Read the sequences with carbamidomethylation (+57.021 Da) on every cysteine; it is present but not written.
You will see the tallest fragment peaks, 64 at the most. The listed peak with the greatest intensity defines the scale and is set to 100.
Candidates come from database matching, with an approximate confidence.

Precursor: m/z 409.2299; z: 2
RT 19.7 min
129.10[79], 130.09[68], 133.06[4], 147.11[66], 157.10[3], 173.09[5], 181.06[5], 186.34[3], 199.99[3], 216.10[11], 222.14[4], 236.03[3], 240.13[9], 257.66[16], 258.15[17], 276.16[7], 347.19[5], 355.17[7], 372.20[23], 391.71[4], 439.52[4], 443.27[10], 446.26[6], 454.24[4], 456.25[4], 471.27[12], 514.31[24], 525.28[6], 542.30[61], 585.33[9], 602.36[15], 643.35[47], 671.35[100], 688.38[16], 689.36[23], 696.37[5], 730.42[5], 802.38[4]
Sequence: SQRVAEK, probability 99%
Mods: none; Calculated monoisotopic mass: 816.4454 Da; Precursor mass error: -0.1 ppm; Matched intensity: 84%; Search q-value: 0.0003; From protein: Transforming acidic coiled-coil-containing protein 3-like (LOC113498927, A0A7E5W2Z6); Species: Trichoplusia ni; Neutral mass: 816.445 Da; Residues whose order the peaks leave open: none
Peak identities: 671.35 -> b(6)+, 129.10 -> y(1)-H2O+, 130.09 -> y(1)-NH3+, 147.11 -> y(1)+, 542.30 -> b(5)+, 643.35 -> a(6)+, 514.31 -> a(5)+, 372.20 -> b(3)+, 258.15 -> y(2)-H2O+, 602.36 -> y(5)+, 471.27 -> b(4)+, 216.10 -> b(2)+, 443.27 -> a(4)+, 585.33 -> y(5)-NH3+, 276.16 -> y(2)+, 355.17 -> b(3)-NH3+, 446.26 -> y(4)+, 525.28 -> b(5)-NH3+, 347.19 -> y(3)+, 730.42 -> y(6)+, 454.24 -> b(4)-NH3+, 456.25 -> internal RVAE

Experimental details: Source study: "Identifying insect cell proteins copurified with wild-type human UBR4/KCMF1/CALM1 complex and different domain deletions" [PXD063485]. Sample origin: Trichoplusia ni. Experimental condition: strain: High Five cells; material: purified recombinant human UBR4/KCMF1/CALM1 complex with copurified insect proteins; extract: HisTrap affinity and size-exclusion purification. The enzyme used for digestion was trypsin. The spectra come from Orbitrap Exploris 480, and fragmentation was by HCD.